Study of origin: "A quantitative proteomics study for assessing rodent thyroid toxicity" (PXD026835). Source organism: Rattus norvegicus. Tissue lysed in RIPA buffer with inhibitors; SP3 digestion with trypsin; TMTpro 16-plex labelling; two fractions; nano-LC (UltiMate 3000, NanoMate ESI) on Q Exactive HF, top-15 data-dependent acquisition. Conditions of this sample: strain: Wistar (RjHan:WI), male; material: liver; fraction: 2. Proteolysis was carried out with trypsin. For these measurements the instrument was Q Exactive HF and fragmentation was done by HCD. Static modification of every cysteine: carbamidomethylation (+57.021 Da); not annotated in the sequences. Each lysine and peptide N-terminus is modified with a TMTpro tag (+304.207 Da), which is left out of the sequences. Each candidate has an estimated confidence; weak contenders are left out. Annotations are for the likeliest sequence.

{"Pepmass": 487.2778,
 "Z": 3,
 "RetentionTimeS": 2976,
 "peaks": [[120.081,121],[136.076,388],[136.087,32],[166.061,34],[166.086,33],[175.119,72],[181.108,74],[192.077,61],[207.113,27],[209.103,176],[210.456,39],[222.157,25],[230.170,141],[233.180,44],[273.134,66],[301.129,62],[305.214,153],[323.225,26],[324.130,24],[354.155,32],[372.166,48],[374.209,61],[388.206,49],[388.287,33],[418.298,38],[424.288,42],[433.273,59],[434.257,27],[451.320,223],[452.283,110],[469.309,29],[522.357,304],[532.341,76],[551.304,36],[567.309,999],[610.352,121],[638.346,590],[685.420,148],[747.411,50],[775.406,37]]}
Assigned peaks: 451.320 y1 +K, 522.357 y2 +A, 685.420 y3 +Y, 452.283 b1 +F, 567.309 b2 +D, 638.346 b3 +A, 775.406 b4 +H, 388.206 b4^2+, 424.288 a1, 610.352 a3, 747.411 a4, 181.108 int AH-CO, 209.103 int AH, 273.134 int HY-CO, 301.129 int HY, 324.130 int DAH, 372.166 int AHY, 120.081 imm. F, 136.076 imm. Y, 305.214 tag ion
Best candidate: FDAHYAK (very high)
Calculated monoisotopic mass: 1458.8116 Da
Precursor error: -0.1 ppm
Matched intensity: 80%
Bonds covered: 6 of 6
Stretches of unproven order: none